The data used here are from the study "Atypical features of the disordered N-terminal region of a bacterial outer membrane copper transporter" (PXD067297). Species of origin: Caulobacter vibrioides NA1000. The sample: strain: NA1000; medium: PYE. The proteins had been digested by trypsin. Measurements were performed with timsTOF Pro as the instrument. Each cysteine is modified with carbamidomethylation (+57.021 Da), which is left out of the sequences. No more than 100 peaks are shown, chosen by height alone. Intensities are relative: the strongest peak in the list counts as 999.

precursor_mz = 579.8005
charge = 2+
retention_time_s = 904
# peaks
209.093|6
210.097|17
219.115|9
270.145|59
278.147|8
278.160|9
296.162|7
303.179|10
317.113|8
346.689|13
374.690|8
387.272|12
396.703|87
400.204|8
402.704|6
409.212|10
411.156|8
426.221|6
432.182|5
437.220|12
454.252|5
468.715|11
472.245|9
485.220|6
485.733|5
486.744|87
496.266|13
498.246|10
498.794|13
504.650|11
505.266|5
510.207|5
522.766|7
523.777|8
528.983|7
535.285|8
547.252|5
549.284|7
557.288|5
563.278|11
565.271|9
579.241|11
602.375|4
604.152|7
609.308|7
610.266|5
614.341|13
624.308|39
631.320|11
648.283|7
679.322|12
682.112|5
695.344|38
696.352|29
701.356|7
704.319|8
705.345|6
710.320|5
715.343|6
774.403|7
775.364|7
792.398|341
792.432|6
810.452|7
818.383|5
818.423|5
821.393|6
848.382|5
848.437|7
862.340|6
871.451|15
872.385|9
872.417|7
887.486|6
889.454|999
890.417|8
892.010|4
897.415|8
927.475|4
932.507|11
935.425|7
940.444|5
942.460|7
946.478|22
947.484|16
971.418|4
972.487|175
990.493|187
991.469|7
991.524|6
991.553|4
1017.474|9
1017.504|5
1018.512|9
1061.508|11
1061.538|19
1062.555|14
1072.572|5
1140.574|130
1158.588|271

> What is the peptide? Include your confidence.
#1 PATPPANTYAR - 0.99

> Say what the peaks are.
y3 at 409.212, y5 at 624.308, y6 at 695.344, y7 at 792.398, y7^2 at 396.703, y8 at 889.454, y9 at 990.493, y10 at 1061.538, b3 at 270.145, b6 at 535.285, y7-17 at 775.364, y8-18 at 871.451, y8-17 at 872.417, y9-18 at 972.487, y9-18^2 at 486.744, y10-17^2 at 522.766, b7-18 at 631.320, precursor at 1158.588, TPP-18 internal at 278.147, TPP internal at 296.162, PANTY internal at 547.252, y6+i at 696.352

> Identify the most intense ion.
For m/z 889.454, the assignment is y8: the last 8 residues (PPANTYAR), charge 1+.

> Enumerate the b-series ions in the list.
b3 and b6.